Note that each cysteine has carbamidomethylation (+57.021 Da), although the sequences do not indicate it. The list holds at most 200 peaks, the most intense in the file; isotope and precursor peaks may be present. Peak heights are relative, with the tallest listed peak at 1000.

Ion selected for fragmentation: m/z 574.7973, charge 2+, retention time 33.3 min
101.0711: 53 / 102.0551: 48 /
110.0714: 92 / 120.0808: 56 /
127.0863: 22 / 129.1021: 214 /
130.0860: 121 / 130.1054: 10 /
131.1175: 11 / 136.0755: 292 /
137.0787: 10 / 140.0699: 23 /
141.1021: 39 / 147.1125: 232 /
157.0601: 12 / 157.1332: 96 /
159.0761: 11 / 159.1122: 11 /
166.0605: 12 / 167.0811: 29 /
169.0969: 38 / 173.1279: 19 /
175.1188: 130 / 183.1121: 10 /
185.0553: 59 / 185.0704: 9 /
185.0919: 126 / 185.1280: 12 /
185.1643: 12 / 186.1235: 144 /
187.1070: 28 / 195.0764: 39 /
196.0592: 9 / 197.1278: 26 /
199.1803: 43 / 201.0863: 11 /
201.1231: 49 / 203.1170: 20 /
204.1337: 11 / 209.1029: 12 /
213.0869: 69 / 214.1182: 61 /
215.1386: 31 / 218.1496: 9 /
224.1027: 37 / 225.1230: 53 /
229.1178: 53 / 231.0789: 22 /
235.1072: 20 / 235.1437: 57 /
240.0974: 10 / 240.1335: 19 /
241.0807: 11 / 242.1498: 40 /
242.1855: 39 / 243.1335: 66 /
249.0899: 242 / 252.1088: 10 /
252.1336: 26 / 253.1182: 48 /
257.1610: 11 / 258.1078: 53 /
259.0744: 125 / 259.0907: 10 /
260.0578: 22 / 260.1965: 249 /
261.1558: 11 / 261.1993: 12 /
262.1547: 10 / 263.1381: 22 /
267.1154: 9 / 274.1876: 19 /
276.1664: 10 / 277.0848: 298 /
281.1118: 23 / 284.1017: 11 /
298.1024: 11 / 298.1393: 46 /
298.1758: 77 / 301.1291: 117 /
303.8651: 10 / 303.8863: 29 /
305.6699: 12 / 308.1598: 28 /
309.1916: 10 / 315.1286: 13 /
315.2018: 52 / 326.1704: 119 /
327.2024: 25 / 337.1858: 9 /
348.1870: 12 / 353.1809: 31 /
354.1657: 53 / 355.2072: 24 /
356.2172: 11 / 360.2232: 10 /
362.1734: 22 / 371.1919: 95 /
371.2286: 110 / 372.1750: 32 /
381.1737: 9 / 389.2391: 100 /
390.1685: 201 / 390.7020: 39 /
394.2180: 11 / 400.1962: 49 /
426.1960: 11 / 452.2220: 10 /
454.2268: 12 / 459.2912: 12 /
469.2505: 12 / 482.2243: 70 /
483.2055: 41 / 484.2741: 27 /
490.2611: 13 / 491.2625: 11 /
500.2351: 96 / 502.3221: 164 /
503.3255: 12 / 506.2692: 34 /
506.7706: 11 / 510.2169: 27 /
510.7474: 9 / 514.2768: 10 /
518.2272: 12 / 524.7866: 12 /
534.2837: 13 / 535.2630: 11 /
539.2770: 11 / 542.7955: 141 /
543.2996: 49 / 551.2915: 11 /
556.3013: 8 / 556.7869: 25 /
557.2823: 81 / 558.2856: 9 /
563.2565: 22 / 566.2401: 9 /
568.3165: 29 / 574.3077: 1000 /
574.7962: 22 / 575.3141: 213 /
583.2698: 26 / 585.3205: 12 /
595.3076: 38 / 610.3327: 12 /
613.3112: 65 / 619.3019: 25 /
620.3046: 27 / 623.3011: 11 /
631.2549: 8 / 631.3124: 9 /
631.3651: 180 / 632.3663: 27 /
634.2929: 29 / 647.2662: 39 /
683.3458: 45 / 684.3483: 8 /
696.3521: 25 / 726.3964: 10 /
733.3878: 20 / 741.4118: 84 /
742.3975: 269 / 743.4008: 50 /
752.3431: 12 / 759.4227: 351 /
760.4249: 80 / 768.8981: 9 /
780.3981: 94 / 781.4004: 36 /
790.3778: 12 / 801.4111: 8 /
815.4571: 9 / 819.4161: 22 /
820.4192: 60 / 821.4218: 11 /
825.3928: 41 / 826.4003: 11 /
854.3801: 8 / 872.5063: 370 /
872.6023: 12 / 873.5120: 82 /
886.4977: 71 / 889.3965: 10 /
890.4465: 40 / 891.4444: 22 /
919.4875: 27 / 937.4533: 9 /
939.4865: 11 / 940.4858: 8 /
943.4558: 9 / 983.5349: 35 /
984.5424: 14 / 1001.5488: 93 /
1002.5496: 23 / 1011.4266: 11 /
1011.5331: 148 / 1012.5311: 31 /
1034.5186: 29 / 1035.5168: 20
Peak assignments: Imm-Q = 101.07, Imm-E = 102.06, y1-H2O = 129.10, y1-NH3 = 130.09, y1-H2O isotope = 130.11, y1 = 147.11, b2-CH4SO = 213.09, internal EL-CO = 215.14, internal EL-H2O = 225.12, internal QE-H2O = 240.10, internal LQ = 242.15, y2-H2O = 242.19, internal EL = 243.13, a2 = 249.09, internal QE = 258.11, b2-H2O = 259.07, y2 = 260.20, y2 isotope = 261.20, b2 = 277.08, b3-CH4SO = 326.17, internal ELQ-H2O = 353.18, internal EIQ[Deamidated]-H2O = 354.17, internal IQ[Deamidated]L = 356.22, a3 = 362.17, internal ELQ = 371.19, y3-H2O = 371.23, internal EIQ[Deamidated] = 372.18, y3 = 389.24, b3 = 390.17, b4-CH4SO = 454.23, internal LQEI = 484.27, internal ELQE = 500.24, y4 = 502.32, y4 isotope = 503.33, b4 = 518.23, parent-CH4SO^2 = 542.80, parent-CH4SO^2 isotope = 543.30, parent^2 = 574.80, b5-CH4SO = 583.27, y5 = 631.37, y5 isotope = 632.37, b5 = 647.27, b6-CH4SO = 696.35, y6-H2O = 741.41, y6-NH3 = 742.40, y6-NH3 isotope = 743.40, y6 = 759.42, y6 isotope = 760.42, b7-CH4SO = 825.39, b7-CH4SO isotope = 826.40, y7 = 872.51, y7 isotope = 873.51, b7 = 889.40, y8-H2O = 983.53, y8-H2O isotope = 984.54, y8 = 1001.55, y8 isotope = 1002.55
Possible identities:
1) M[Oxidation]ELQEIQ[Deamidated]LK (tentative)
2) M[Oxidation]EIQEIQ[Deamidated]LK (tentative)
The sequence fits with Ile and with Leu.

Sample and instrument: This one is from Homo sapiens. Sample conditions: material: right atrium biopsy; clinical group: mitral valve regurgitation; fraction: 1. Protease used: trypsin. The measurements used Q Exactive as the mass spectrometer and HCD for fragmentation.